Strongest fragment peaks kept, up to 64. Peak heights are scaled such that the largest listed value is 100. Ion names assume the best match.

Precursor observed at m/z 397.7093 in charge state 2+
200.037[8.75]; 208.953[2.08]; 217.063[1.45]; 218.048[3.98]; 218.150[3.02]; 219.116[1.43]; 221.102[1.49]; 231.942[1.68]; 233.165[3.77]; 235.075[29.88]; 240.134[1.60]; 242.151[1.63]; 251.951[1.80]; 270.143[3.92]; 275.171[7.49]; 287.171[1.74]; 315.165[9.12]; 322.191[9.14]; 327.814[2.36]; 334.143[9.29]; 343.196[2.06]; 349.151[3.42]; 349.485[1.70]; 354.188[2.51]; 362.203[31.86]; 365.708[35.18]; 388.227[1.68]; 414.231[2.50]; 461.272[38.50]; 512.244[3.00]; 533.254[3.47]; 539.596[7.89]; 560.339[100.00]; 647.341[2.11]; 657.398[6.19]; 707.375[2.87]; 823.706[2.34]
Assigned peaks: 560.339 y6; 461.272 y5; 365.708 prec-CH4SO 2+; 362.203 y4; 235.075 b2; 334.143 b3; 322.191 y7-CH4SO 2+; 315.165 int VSGA; 275.171 y3; 270.143 b3-CH4SO; 218.150 y2; 707.375 y7; 354.188 y7 2+; 343.196 int VVSG; 217.063 b2-H2O
Call: SM(+15.99)VVSGAK
Confidence: confident, 99%
Could also be: -
Chemical formula: C32H59N9O12S | Calculated monoisotopic mass: 793.4004 Da | Precursor error: +4.6 ppm | Matched intensity: 81% | Backbone bonds with an ion: 6 of 7 | Protein match: DNA-directed RNA polymerase II subunit RPB1 (POLR2A, P24928) | Position in protein: 768-775 | Taxon: Homo sapiens

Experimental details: The sample under study is from Homo sapiens. The sample was digested using trypsin. The fragmentation method was HCD.